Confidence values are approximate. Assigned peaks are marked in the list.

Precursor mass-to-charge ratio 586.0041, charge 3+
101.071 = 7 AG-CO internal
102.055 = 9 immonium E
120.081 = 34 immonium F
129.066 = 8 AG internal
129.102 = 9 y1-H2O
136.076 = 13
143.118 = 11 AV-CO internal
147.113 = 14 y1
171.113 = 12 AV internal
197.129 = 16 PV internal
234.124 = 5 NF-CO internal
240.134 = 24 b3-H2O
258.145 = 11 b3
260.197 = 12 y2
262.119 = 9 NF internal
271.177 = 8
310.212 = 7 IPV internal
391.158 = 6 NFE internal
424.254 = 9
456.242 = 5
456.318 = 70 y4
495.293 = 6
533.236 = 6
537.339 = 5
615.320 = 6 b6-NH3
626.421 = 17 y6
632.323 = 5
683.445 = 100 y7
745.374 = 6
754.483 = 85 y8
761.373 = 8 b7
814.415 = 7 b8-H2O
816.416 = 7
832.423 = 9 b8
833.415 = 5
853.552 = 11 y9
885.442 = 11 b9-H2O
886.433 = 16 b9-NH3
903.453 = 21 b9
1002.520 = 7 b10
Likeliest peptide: GSLLNFEAAVAGGIPVIK
Estimated confidence: high, 99%
Monoisotopic mass: 1754.9931 Da; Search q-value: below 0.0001; Measured neutral mass: 1754.990 Da; Stretches of unproven order: G1-L3, L4-E7, G13-I14, P15-V16

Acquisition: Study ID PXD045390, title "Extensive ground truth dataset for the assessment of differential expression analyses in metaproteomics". Enzymatic digestion was performed using trypsin. Recorded with HCD fragmentation (instrument: Orbitrap Exploris 480).